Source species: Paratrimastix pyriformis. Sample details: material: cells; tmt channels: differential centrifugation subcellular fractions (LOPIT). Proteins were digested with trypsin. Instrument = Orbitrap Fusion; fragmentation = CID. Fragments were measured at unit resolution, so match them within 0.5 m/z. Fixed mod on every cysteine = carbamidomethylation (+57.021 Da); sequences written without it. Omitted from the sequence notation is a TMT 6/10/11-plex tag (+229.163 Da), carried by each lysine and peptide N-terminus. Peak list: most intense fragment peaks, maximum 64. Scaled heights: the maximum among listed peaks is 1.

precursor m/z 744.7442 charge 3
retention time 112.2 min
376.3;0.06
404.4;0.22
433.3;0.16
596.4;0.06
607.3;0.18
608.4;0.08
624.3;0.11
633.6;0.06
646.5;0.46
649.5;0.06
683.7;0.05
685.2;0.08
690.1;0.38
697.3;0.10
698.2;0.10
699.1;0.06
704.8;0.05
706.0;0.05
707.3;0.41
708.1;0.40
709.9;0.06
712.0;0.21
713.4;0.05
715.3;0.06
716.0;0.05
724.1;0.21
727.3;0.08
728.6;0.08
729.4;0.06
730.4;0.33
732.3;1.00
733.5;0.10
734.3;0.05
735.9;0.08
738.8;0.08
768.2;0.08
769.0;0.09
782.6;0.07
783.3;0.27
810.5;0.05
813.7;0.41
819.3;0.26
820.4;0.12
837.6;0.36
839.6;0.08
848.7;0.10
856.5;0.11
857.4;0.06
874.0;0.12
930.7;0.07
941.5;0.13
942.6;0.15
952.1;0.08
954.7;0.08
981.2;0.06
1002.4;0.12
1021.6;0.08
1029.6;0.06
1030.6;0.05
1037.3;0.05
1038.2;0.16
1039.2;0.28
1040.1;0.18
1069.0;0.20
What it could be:
- TFQ(deam)PDKDMLPNLTPR	highly likely
Modifications: deamidation on Q3
Elemental formula: C94[13C]8H164N22[15N]2O29S
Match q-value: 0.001
Source protein: dihydropyrimidine dehydrogenase (NADP(+)) (PAPYR_2780, A0ABQ8UP25)
Protein's organism: Paratrimastix pyriformis
Observed mass: 2231.211 Da
Fragment annotation: 607.3: b3, 608.4: b3 M+1, 646.5: b7++, 697.3: y6, 707.3: y10++, 712.0: b8++, 810.5: y7, 813.7: y12++, 819.3: b5, 820.4: b5 M+1, 874.0: b11++, 930.7: b12++, 941.5: y8, 942.6: y14-H2O++, 981.2: b13++, 1029.6: b14++